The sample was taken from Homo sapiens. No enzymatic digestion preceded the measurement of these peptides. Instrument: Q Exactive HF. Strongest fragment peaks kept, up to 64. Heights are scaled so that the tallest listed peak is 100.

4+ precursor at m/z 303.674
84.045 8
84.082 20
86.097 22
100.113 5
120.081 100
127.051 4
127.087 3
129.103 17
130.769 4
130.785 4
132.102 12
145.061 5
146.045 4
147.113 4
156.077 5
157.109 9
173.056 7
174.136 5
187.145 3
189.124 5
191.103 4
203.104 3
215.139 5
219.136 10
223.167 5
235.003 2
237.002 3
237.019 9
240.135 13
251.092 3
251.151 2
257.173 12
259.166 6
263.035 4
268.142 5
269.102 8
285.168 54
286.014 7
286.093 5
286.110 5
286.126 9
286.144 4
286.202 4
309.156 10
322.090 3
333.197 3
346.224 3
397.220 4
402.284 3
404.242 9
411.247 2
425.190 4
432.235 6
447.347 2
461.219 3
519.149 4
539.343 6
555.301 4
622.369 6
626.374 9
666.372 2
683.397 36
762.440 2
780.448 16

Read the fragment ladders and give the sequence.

Precursor: m/z 303.674; charge: 4+; neutral mass: 1210.667 Da.

y series (read from the C-terminus; start 19.018, water plus a proton):
y1 147.113: +128.095 = K
y3 402.284: +255.171 = a mass that would fit R + V
y4 539.343: +137.059 = H
y5 626.374: +87.031 = S
y6 683.397: +57.023 = G
y7 780.448: +97.051 = P
Step from the final y ion to the whole peptide (MH+): 431.23 = a gap that this step does not resolve

The b ladder begins at 1.007 (a proton) and is read from the N-terminus:
b2 285.168: +284.161 = a mass that would fit Q + R
b3 432.235: +147.067 = F

Together the steps give [gap 284.161]FPGSH[gap 255.171]K, with each open stretch written as its mass.

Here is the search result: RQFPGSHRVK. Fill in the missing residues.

RQ accounts for the 284.161 gap (calc. 284.160).
RV accounts for the 255.171 gap (calc. 255.170).
Its calculated mass is 1210.668 Da, and the precursor gives 1210.667.

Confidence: 99%
Annotation: {"84.045": "imm. Q-NH3", "84.082": "imm. K-NH3", "120.081": "imm. F", "127.051": "int GS-H2O", "129.103": "y1-H2O+", "145.061": "int GS", "147.113": "y1+", "257.173": "a2+", "268.142": "b2-NH3+", "285.168": "b2+", "333.197": "y6-H2O++", "402.284": "y3+", "404.242": "a3+", "432.235": "b3+", "539.343": "y4+", "626.374": "y5+", "666.372": "y6-NH3+", "683.397": "y6+", "762.440": "y7-H2O+", "780.448": "y7+"}